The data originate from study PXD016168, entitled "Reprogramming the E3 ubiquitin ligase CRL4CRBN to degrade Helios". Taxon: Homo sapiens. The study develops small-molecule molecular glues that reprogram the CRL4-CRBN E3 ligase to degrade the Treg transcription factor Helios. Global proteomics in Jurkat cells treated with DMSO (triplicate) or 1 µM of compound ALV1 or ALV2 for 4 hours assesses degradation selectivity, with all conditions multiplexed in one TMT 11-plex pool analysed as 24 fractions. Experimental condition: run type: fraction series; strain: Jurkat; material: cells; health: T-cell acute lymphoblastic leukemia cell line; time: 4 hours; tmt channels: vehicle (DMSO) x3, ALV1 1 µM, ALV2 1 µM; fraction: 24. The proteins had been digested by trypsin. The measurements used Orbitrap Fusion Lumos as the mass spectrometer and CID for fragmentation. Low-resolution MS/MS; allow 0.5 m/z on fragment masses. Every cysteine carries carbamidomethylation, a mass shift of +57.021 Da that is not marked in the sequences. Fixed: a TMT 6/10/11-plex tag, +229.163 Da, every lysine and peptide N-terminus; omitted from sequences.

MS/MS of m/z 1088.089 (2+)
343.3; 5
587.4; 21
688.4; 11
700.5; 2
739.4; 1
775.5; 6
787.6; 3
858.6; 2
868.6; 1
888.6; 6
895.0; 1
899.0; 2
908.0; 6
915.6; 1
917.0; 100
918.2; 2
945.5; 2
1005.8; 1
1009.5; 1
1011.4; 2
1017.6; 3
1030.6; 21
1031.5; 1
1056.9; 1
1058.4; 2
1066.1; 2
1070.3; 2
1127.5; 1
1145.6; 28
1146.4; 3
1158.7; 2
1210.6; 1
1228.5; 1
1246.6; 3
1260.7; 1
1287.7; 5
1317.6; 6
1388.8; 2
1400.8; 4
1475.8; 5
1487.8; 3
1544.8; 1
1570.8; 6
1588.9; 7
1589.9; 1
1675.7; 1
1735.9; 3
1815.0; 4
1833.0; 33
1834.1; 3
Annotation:
y4	587.4
y5 +T	688.4
y6 +S	775.5
y7 +L	888.6
y8 +E	1017.6
y10 +GA	1145.6
y12 +GD	1317.6
y13 +A	1388.8
y14 +S	1475.8
y16 +PY	1735.9
y17 +P	1833.0
y17++	917.0
b1 +L	343.3
b4 +PPY	700.5
b5 +S	787.6
b6 +A	858.6
b8 +GD	1030.6
b10 +GA	1158.7
b11 +E	1287.7
b12 +L	1400.8
b13 +S	1487.8
b14 +T	1588.9
y17-H2O	1815.0
y17-H2O++	908.0
b14-H2O	1570.8
b8 isotope	1031.5
b14 isotope	1589.9
y17 isotope	1834.1
First choice: LPPYSAGDGAELSTPGGK, 99%
Elemental formula: C91[13C]8H157N21[15N]2O31 | Theoretical neutral mass: 2174.1625 Da | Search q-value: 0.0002 | Protein match: Ribosomal oxygenase 2 (RIOX2, Q8IUF8) | Location: 339-356 | Organism: Homo sapiens